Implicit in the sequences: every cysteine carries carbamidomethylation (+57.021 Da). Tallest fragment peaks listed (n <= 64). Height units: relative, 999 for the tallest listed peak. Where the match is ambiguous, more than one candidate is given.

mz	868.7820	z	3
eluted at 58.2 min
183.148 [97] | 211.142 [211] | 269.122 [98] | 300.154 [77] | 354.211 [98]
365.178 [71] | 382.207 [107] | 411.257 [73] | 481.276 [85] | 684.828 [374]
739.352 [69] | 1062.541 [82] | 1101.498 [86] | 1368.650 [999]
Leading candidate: GNPLVTLEGIEIPGLNELDVSHCK
Match confidence: uncertain
Alternative assignments: -
Neutral mass: 2603.324 Da
Fragment assignments:
* 183.148 = int PL-CO
* 211.142 = int PL
* 269.122 = b(3)
* 300.154 = int LEG
* 354.211 = a(4)
* 365.178 = b(4)-NH3
* 382.207 = b(4)
* 411.257 = int PLVT
* 481.276 = b(5)
* 684.828 = y(12) 2+
* 1062.541 = y(19) 2+
* 1101.498 = y(9)
* 1368.650 = y(12)

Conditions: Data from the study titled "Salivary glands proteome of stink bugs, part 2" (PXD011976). Sample: Nezara viridula. Sample details: material: salivary glands; sex and stage: mature female; extract: soluble protein extract, trypsin digest. Cleaved with trypsin. Note that the instrument was Q Exactive Plus.